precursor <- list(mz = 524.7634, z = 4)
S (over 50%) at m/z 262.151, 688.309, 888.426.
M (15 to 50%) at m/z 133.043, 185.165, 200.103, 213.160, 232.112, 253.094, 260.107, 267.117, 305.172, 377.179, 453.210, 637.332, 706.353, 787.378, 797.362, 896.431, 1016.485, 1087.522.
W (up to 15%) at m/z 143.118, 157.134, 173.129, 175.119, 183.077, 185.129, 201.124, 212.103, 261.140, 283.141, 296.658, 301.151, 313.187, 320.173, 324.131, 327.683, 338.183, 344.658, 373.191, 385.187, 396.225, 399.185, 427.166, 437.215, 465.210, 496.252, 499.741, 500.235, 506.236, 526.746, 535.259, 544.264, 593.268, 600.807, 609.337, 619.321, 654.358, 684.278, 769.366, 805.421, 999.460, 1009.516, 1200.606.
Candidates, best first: {"LLVDMDPRM(ox)LVSC(cam)IDFR": "45%", "LLVDM(ox)DPRMLVSC(cam)IDFR": "40%"}
Positional isomers that this scan does not fully resolve.
Observed mass: 2095.024 Da
Interpreted peaks for the first candidate: 133.04 -> immonium C(cam); 175.12 -> y1; 399.19 -> y6^2; 437.22 -> y3; 496.25 -> y8-H2O^2; 535.26 -> b9-H2O^2; 544.26 -> b9^2; 600.81 -> b10^2; 797.36 -> y6; 896.43 -> y7; 1009.52 -> y8; 1087.52 -> b9; 1200.61 -> b10

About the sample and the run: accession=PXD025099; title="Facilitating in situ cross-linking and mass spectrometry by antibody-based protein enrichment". The sample was obtained from Homo sapiens. The digest was prepared with trypsin. Acquisition: HCD on Q Exactive HF.